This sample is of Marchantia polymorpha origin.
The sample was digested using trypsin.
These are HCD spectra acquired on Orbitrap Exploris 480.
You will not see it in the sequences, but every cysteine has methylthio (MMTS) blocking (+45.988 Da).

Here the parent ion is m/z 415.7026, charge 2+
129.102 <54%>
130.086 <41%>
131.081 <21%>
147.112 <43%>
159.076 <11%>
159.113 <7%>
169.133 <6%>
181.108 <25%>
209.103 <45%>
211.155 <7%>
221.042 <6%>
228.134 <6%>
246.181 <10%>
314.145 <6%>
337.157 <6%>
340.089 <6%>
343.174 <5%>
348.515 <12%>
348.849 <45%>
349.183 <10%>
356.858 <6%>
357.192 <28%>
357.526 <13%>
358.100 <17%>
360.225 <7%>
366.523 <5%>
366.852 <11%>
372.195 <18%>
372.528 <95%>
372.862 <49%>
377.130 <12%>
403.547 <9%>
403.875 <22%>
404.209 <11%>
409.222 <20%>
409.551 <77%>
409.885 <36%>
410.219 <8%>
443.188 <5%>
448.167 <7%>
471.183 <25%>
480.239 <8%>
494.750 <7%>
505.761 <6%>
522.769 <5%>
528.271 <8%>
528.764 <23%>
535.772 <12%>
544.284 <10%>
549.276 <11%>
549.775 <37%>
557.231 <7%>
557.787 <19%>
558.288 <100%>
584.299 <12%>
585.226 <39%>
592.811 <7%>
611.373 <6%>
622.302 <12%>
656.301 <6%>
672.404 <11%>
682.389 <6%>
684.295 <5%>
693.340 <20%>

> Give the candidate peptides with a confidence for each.
* HACLNVK, near certain

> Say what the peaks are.
129.102 y1-H2O+; 130.086 y1-NH3+; 147.112 y1+; 181.108 a2+; 209.103 b2+; 246.181 y2+; 340.089 b3-H2O+; 358.100 b3+; 360.225 y3+; 377.130 CLN internal; 443.188 a4+; 448.167 ACLN internal; 471.183 b4+; 557.231 a5+; 585.226 b5+; 622.302 y5+; 656.301 a6+; 684.295 b6+; 693.340 y6+

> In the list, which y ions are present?
y1, y2, y3, y5 and y6.

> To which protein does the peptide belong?
VOC domain-containing protein (AXG93_2953s1010, A0A176WMS5), residues 417 to 423.